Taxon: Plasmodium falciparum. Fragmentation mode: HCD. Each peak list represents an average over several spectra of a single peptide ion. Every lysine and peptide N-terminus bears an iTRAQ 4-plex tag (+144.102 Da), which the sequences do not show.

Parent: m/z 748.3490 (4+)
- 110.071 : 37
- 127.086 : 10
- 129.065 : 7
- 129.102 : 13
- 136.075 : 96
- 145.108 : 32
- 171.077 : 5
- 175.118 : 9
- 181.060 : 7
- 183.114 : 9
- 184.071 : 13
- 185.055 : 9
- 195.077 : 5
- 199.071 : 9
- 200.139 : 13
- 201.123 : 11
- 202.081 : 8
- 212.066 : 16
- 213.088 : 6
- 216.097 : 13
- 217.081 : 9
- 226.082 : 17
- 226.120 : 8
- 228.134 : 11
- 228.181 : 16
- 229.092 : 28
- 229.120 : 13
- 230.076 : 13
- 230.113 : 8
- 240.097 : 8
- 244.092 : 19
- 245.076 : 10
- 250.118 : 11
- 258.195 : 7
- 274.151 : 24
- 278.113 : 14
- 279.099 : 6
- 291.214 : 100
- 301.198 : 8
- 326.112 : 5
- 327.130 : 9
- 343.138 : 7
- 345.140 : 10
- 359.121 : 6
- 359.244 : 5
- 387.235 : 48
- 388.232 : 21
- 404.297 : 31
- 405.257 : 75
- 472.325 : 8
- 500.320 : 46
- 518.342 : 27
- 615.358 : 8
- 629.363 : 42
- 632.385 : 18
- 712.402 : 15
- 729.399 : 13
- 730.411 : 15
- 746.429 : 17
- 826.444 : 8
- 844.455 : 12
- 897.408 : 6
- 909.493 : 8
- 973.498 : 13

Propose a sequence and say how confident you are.
EIIETNEQNYDTQDDEYNNLNK (prob. 0.99)

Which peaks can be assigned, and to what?
Imm-Y: 136.075
tag ion: 145.108
int DT-H2O: 199.071
int NL-CO: 200.139
int TN: 216.097
int DT: 217.081
int NE-H2O: 226.082
int NL: 228.134
int NN: 229.092
int TQ: 230.113
int NE: 244.092
int DE: 245.076
int NY-CO: 250.118
b1: 274.151
int NY: 278.113
int YD: 279.099
y1: 291.214
int ETN-H2O: 327.130
int ETN: 345.140
int QDD: 359.121
a2: 359.244
b2: 387.235
y2-NH3: 388.232
y2: 405.257
a3: 472.325
b3: 500.320
y3: 518.342
y4-NH3: 615.358
b4: 629.363
y4: 632.385
b5-H2O: 712.402
y5-NH3: 729.399
b5: 730.411
y5: 746.429
b6-H2O: 826.444
b6: 844.455
y6: 909.493
b7: 973.498

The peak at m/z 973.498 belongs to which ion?
m/z 973.498 is labelled b7, which refers to the first 7 residues (EIIETNE), charge 1+.

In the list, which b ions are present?
b1, b2, b3, b4, b5, b6 and b7.

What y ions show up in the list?
y1, y2, y3, y4, y5 and y6.